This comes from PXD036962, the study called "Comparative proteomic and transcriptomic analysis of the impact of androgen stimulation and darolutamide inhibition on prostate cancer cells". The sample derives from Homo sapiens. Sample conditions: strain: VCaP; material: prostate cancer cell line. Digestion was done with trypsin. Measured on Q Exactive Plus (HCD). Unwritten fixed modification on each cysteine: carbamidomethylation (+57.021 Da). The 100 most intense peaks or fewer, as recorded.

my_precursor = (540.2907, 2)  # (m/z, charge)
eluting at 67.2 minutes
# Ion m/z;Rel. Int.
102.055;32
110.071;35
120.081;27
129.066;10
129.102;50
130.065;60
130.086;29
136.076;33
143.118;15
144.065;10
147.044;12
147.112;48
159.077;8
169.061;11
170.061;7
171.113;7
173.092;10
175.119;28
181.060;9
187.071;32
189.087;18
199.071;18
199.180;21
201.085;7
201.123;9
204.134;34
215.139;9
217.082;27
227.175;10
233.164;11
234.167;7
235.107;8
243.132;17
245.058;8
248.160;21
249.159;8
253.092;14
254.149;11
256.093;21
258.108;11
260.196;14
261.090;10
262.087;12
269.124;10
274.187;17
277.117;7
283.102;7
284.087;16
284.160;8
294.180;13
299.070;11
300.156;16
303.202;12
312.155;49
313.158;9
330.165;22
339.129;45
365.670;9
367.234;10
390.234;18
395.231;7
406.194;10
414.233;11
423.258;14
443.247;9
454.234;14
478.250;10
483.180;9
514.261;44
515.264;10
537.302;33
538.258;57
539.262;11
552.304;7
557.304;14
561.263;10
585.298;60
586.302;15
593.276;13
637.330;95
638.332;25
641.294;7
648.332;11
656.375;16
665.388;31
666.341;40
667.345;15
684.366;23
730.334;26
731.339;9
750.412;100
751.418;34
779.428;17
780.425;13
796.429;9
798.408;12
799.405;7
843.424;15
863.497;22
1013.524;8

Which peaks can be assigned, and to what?
175.12 is y1 +R; 538.26 is y4 +SFE; 637.33 is y5 +V; 750.41 is y6 +L; 863.50 is y7 +I; 217.08 is b2 +DT; 330.17 is b3 +I; 443.25 is b4 +L; 199.07 is b2-H2O; 312.16 is b3-H2O; 189.09 is a2; 102.06 is immonium E; 120.08 is immonium F; 313.16 is b3-H2O isotope; 539.26 is y4 isotope; 638.33 is y5 isotope; 751.42 is y6 isotope

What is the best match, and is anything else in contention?
#1 DTILVSFER, probability 99%

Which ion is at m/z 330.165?
The ion at m/z 330.165 is b3, corresponding to the first 3 residues (DTI), charge 1+.